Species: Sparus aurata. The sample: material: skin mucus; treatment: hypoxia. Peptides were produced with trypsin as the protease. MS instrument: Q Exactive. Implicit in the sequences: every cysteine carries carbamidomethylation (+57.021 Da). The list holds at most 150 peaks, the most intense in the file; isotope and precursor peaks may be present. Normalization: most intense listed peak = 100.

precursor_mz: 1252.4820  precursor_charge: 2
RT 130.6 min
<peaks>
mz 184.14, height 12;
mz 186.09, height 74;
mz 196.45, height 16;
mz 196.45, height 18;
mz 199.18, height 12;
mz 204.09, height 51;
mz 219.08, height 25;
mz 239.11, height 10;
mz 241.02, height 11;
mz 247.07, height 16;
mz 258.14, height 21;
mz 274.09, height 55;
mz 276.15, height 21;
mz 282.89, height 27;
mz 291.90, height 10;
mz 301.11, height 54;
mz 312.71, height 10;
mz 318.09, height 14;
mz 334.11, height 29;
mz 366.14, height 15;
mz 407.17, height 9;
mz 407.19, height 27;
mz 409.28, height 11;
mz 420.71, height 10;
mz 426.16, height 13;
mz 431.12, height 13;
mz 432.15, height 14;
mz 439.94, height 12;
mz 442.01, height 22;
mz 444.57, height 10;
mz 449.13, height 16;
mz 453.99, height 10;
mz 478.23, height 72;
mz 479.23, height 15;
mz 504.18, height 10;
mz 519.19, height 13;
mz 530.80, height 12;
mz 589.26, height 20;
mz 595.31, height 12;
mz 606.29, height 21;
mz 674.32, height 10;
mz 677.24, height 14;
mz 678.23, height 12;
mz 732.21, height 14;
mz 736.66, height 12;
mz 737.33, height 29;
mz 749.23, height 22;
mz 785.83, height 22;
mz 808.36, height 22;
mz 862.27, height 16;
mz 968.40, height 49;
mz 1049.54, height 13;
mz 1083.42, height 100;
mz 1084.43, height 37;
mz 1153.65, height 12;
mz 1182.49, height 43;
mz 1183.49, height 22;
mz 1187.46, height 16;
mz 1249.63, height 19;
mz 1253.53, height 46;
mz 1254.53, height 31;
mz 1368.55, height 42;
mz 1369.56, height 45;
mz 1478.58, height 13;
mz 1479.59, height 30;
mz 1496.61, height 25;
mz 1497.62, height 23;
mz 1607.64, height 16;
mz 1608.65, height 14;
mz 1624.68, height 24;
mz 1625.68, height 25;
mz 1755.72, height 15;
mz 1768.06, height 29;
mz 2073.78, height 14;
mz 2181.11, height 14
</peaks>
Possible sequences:
1. NADMSDDMQQDAVDCAMQAMEK	0.99
Elemental formula: C95H154N28O41S5
Calculated mass: 2502.9430 Da
Precursor mass error: +2.6 ppm
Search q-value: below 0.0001
Species: Sparus aurata
Stretches of unproven order: N1-A2, D11-A12, E21-K22
Labelled peaks: [(186.09, "b(2)"), (219.08, "int(MS)"), (247.07, "int(DM)"), (258.14, "y(2)-H2O"), (276.15, "y(2)"), (301.11, "b(3)"), (318.09, "int(SDD)"), (407.19, "y(3)"), (432.15, "b(4)"), (449.13, "int(DMSD)"), (478.23, "y(4)"), (479.23, "y(4) iso1"), (519.19, "b(5)"), (589.26, "y(5)-NH3"), (606.29, "y(5)"), (732.21, "b(7)-NH3"), (737.33, "y(6)"), (749.23, "b(7)"), (808.36, "y(7)"), (862.27, "b(8)-H2O"), (968.40, "y(8)"), (1083.42, "y(9)"), (1084.43, "y(9) iso1"), (1182.49, "y(10)"), (1183.49, "y(10) iso1"), (1368.55, "y(12)"), (1369.56, "y(12) iso1"), (1479.59, "y(13)-NH3"), (1496.61, "y(13)"), (1497.62, "y(13) iso1"), (1607.64, "y(14)-NH3"), (1608.65, "y(14)-NH3 iso1"), (1624.68, "y(14)"), (1625.68, "y(14) iso1"), (1755.72, "y(15)")]